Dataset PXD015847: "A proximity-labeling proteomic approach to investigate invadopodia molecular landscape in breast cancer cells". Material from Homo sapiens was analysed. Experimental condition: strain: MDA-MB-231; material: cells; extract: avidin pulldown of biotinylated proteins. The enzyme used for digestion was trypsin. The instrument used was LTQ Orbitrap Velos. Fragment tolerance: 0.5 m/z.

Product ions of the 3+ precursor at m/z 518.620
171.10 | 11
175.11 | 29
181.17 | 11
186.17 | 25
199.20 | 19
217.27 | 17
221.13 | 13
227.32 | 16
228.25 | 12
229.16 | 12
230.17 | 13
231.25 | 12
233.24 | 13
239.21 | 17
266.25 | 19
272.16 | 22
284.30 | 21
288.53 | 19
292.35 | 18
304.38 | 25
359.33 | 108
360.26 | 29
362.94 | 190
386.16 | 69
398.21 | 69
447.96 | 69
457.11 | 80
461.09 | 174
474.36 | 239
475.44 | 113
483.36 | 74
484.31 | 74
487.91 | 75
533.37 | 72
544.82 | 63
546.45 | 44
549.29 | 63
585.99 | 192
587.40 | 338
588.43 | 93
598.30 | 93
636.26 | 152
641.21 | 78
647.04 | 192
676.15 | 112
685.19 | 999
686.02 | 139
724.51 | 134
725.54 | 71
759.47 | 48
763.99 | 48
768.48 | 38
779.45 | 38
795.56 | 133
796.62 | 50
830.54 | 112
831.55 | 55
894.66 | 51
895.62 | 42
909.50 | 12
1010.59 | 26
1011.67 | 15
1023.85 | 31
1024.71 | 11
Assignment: (cam)-KPTFEVAHLDLAR (tentative, 45%); or K(cam)PTFEVAHLDLAR (tentative, 45%)
Localization is not certain.
Measured neutral mass: 1552.838 Da
Peaks accounted for, taking the likeliest candidate: [(175.11, "y1"), (186.17, "b1"), (359.33, "y3"), (360.26, "y3 isotope"), (362.94, "y6(2+)"), (447.96, "y8(2+)"), (457.11, "y12(3+)"), (474.36, "y4"), (484.31, "b8(2+)"), (585.99, "y10(2+)"), (587.40, "y5"), (588.43, "y5 isotope"), (598.30, "b10(2+)"), (636.26, "y11(2+)"), (676.15, "y12-H2O(2+)"), (685.19, "y12(2+)"), (724.51, "y6"), (725.54, "y6 isotope"), (759.47, "b6"), (795.56, "y7"), (796.62, "y7 isotope"), (830.54, "b7"), (831.55, "b7 isotope"), (894.66, "y8")]